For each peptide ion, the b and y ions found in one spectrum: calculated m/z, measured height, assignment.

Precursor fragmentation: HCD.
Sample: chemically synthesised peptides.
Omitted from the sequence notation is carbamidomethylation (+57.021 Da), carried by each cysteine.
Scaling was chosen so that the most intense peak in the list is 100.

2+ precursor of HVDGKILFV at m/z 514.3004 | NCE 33
118.086; 9.4 (y1)
237.135; 100.0 (b2)
265.155; 93.5 (y2)
269.143; 3.2 (b5^2)
325.685; 25.4 (b6^2)
352.162; 18.6 (b3)
378.239; 3.1 (y3)
382.227; 35.1 (b7^2)
409.183; 7.6 (b4)
455.761; 19.2 (b8^2)
537.278; 59.5 (b5)
650.362; 47.4 (b6)
676.439; 5.2 (y6)
763.446; 44.4 (b7)
791.466; 17.9 (y7)
890.535; 6.5 (y8)
910.515; 2.8 (b8)

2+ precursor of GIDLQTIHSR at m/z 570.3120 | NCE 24
171.113; 25.5 (b2)
175.119; 8.1 (y1)
262.151; 34.3 (y2)
286.140; 74.5 (b3)
307.174; 0.3 (y5^2)
371.204; 7.7 (y6^2)
399.210; 44.2 (y3)
427.746; 57.0 (y7^2)
485.259; 100.0 (y8^2)
512.294; 28.3 (y4)
527.282; 9.9 (b5)
541.801; 6.5 (y9^2)
613.342; 77.7 (y5)
628.330; 9.4 (b6)
741.400; 69.9 (y6)
741.414; 69.9 (b7)
854.484; 16.0 (y7)
878.473; 12.1 (b8)
965.505; 2.9 (b9)
969.511; 38.7 (y8)

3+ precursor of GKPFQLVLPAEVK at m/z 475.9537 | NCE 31
147.113; 16.2 (y1)
186.124; 26.0 (b2)
246.181; 9.1 (y2)
272.160; 24.0 (y5^2)
279.655; 3.3 (b5^2)
328.703; 2.4 (y6^2)
336.197; 4.7 (b6^2)
375.224; 5.4 (y3)
446.261; 12.2 (y4)
543.314; 100.0 (y5)
558.303; 7.1 (b5)
620.869; 2.0 (y11^2)
656.398; 36.1 (y6)
671.388; 23.7 (b6)
755.466; 11.4 (y7)
770.456; 15.5 (b7)
868.550; 3.6 (y8)
883.540; 1.8 (b8)

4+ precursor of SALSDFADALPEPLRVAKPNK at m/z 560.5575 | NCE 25
131.081; 7.6 (y2^2)
147.113; 1.4 (y1)
159.076; 7.7 (b2)
261.156; 2.6 (y2)
272.160; 3.5 (b3)
358.208; 2.5 (y3)
416.919; 16.5 (y11^3)
454.614; 1.6 (y12^3)
474.219; 1.3 (b5)
511.827; 2.1 (y9^2)
589.337; 1.9 (y16^3)
621.288; 2.6 (b6)
624.875; 100.0 (y11^2)
628.007; 1.5 (b18^3)
656.690; 3.6 (y18^3)
681.417; 8.6 (y12^2)
694.385; 7.1 (y19^3)
716.935; 9.6 (y13^2)
774.449; 14.2 (y14^2)
807.352; 4.2 (b8)
809.967; 8.2 (y15^2)
878.389; 12.4 (b9)
883.502; 2.3 (y16^2)
941.507; 2.4 (b18^2)
984.531; 1.8 (y18^2)

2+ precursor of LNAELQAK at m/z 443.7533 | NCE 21
147.113; 3.8 (y1)
218.150; 8.6 (y2)
228.134; 56.5 (b2)
294.671; 0.1 (y5^2)
299.171; 10.5 (b3)
330.190; 2.2 (y6^2)
346.208; 9.8 (y3)
387.211; 7.1 (y7^2)
428.214; 3.9 (b4)
459.293; 42.3 (y4)
541.298; 1.0 (b5)
588.335; 23.4 (y5)
659.372; 100.0 (y6)
669.357; 1.6 (b6)
740.394; 0.7 (b7)
773.415; 41.4 (y7)

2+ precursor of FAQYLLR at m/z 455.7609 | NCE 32
175.119; 27.1 (y1)
219.113; 23.9 (b2)
282.679; 0.2 (y4^2)
288.203; 19.2 (y2)
346.708; 0.3 (y5^2)
347.171; 7.2 (b3)
401.287; 28.6 (y3)
510.235; 0.8 (b4)
564.350; 79.4 (y4)
692.409; 100.0 (y5)
763.446; 64.0 (y6)

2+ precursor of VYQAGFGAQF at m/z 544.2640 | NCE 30
166.086; 100.0 (y1)
263.139; 74.4 (b2)
294.145; 18.0 (y2)
391.198; 16.0 (b3)
462.235; 10.2 (b4)
519.256; 8.6 (b5)
626.293; 3.8 (y6)
666.325; 4.7 (b6)
723.346; 13.8 (b7)
794.383; 10.0 (b8)

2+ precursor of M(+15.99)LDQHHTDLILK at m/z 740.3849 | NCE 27
147.113; 47.0 (y1)
260.197; 84.7 (y2)
261.127; 12.0 (b2)
373.281; 15.7 (y3)
376.154; 13.3 (b3)
486.365; 35.4 (y4)
497.706; 37.6 (b8^2)
552.812; 17.4 (y9^2)
554.248; 100.0 (b9^2)
601.392; 9.5 (y5)
610.325; 41.7 (y10^2)
610.790; 80.2 (b10^2)
641.271; 29.7 (b5)
666.867; 10.4 (y11^2)
667.332; 34.5 (b11^2)
702.440; 22.5 (y6)
778.330; 12.2 (b6)
839.499; 43.1 (y7)
879.378; 8.4 (b7)
976.557; 25.4 (y8)
994.405; 40.3 (b8)
1104.616; 9.1 (y9)
1107.489; 30.3 (b9)
1219.643; 15.0 (y10)
1220.573; 68.2 (b10)
1333.657; 13.1 (b11)

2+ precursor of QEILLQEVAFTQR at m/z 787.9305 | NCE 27
175.119; 6.5 (y1)
258.108; 56.2 (b2)
303.178; 7.3 (y2)
371.193; 66.1 (b3)
404.225; 27.1 (y3)
484.277; 37.4 (b4)
489.754; 2.9 (y8^2)
546.296; 2.9 (y9^2)
551.294; 33.5 (y4)
597.361; 14.2 (b5)
602.838; 2.2 (y10^2)
622.331; 54.8 (y5)
659.380; 1.8 (y11^2)
721.399; 39.4 (y6)
725.419; 4.7 (b6)
850.442; 61.5 (y7)
854.462; 5.0 (b7)
953.530; 3.3 (b8)
978.500; 100.0 (y8)
1024.567; 2.7 (b9)
1091.584; 73.7 (y9)
1171.636; 0.9 (b10)
1204.668; 50.7 (y10)
1317.753; 23.0 (y11)
1446.795; 1.6 (y12)

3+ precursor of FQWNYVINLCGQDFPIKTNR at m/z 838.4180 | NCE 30
175.119; 3.4 (y1)
276.134; 27.1 (b2)
289.162; 2.5 (y2)
390.210; 6.8 (y3)
462.214; 4.0 (b3)
518.305; 6.5 (y4)
668.327; 5.4 (y11^2)
724.869; 5.4 (y12^2)
728.441; 15.7 (y6)
781.891; 17.6 (y13^2)
838.433; 100.0 (y14^2)
875.510; 12.7 (y7)
887.967; 14.9 (y15^2)
969.499; 8.1 (y16^2)
990.537; 6.6 (y8)
1026.520; 9.4 (y17^2)
1119.560; 15.7 (y18^2)
1175.617; 8.4 (y10)
1335.647; 6.9 (y11)
1562.774; 5.0 (y13)